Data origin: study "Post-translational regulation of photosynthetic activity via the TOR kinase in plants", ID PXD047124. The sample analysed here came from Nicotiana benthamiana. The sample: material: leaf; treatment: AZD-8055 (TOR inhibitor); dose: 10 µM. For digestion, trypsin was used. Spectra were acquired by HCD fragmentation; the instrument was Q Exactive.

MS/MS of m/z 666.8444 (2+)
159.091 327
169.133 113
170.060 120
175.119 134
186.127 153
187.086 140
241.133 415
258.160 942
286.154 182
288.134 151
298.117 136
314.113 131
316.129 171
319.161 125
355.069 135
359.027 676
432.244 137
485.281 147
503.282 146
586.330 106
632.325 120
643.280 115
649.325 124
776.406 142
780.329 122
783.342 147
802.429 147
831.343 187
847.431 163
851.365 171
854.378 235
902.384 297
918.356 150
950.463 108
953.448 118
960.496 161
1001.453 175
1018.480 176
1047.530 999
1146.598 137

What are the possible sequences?
WVSGTGIEAIGDK
P(correct): 0.99
Could also be: none

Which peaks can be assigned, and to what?
y3 = 319.161, y4 = 432.244, y5 = 503.282, y6 = 632.325, y8 = 802.429, y10 = 960.496, y11 = 1047.530, y12 = 1146.598, b2 = 286.154, a2 = 258.160, immonium W = 159.091

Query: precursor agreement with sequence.
Calculated m/z: 666.8433; error: +1.6 ppm.

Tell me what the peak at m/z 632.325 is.
m/z 632.325 is y6: the last 6 residues (EAIGDK), charge 1+.

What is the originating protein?
Ribulose bisphosphate carboxylase/oxygenase activase 2, chloroplastic (RCA, Q40565, Nicotiana tabacum), residues 364 to 376; the same sequence is also encoded elsewhere (other genes: 2).

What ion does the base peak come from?
m/z 1047.530 is labelled y11, which refers to the last 11 residues (SGTGIEAIGDK), charge 1+.